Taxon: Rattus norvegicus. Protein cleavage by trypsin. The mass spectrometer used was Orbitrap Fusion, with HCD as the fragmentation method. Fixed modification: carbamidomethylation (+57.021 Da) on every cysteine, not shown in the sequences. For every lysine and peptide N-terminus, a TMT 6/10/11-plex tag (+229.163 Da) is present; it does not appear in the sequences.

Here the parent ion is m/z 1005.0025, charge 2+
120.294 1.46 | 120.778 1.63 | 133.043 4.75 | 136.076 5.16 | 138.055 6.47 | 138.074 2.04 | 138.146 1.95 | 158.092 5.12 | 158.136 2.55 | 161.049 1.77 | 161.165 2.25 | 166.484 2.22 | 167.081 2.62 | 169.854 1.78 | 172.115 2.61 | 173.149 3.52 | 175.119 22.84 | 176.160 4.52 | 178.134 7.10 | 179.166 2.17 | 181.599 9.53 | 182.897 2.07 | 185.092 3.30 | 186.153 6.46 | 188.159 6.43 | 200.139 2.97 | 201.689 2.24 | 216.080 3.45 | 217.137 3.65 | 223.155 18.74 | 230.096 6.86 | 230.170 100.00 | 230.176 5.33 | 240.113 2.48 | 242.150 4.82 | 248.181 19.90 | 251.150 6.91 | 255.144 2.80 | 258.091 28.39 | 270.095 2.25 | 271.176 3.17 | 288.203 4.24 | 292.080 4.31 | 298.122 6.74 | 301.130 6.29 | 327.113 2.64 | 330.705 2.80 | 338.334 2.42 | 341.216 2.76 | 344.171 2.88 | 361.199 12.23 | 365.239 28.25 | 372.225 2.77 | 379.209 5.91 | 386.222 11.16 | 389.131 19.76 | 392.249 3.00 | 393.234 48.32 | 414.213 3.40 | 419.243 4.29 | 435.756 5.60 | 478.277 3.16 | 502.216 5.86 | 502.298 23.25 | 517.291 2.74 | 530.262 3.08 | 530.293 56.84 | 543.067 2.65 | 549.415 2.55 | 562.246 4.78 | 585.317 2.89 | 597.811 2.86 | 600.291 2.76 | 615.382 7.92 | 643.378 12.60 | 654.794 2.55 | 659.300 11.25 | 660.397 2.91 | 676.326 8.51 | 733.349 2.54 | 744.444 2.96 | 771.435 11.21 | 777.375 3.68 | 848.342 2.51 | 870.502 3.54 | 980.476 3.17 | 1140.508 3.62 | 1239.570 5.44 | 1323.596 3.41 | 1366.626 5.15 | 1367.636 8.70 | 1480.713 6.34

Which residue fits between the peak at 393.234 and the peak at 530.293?
Delta = 137.059; match: histidine (H) (residue mass 137.059).

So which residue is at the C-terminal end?
R, arginine.

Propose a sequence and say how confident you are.
1) YHIQVCTTTPCMLR, almost certain

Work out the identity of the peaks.
175.119: y1 +R, 288.203: y2 +L, 419.243: y3 +M, 676.326: y5 +PC, 777.375: y6 +T, 1366.626: y11, 393.234: b1 +Y, 530.293: b2 +H, 643.378: b3 +I, 771.435: b4 +Q, 870.502: b5 +V, 158.092: y1-17, 271.176: y2-17, 562.246: y4-17, 659.300: y5-17, 365.239: a1, 502.298: a2, 615.382: a3, 341.216: int(IQV), 379.209: int(HIQ), 389.131: int(PCM), 478.277: int(HIQV), 502.216: int(PCML), 133.043: imm. C(cam), 136.076: imm. Y, 230.170: intact tag

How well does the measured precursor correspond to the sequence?
Calc. m/z 1005.0021, error +0.4 ppm.

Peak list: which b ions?
b1, b2, b3, b4 and b5.